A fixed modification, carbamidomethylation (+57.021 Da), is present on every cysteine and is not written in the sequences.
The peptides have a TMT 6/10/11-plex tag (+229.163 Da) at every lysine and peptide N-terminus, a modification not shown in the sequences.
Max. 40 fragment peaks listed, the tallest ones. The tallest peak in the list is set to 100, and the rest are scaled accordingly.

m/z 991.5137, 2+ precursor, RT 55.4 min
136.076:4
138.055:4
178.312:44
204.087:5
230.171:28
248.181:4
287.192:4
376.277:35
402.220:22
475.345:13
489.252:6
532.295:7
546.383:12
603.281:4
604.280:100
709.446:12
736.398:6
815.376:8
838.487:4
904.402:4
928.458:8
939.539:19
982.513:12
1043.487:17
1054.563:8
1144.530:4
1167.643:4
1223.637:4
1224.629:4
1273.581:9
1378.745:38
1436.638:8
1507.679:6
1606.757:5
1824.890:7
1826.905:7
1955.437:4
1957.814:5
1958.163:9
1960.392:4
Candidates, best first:
* GDSDPNLDTEYAVK (secure, 99%)
Modified residues: only the fixed ones | Formula: C80[13C]8H138N18[15N]2O31 | Calculated monoisotopic mass: 1981.0046 Da | Error: +4.2 ppm | Protein match: Peroxidase 56 (PER56, Q9LXG3) | Residues: 218-231 | Stretches of unproven order: P5-N6
Identified fragments:
m/z 136.076: Y immonium
m/z 230.171: intact tag
m/z 287.192: b1
m/z 376.277: y1
m/z 402.220: b2
m/z 475.345: y2
m/z 489.252: b3
m/z 546.383: y3
m/z 604.280: b4
m/z 709.446: y4
m/z 815.376: b6
m/z 838.487: y5
m/z 928.458: b7
m/z 939.539: y6
m/z 982.513: parent-H2O(2+)
m/z 1043.487: b8
m/z 1054.563: y7
m/z 1144.530: b9
m/z 1167.643: y8
m/z 1273.581: b10
m/z 1378.745: y10
m/z 1436.638: b11
m/z 1507.679: b12
m/z 1606.757: b13

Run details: The analysed material came from Arabidopsis thaliana. Conditions of this sample: strain: Col-4; material: seedlings; genotype: wild type; medium: half-strength Murashige and Skoog, 1% sucrose, agar; fraction: 5. The protease used was trypsin. Run on Orbitrap Fusion Lumos, fragmented with HCD.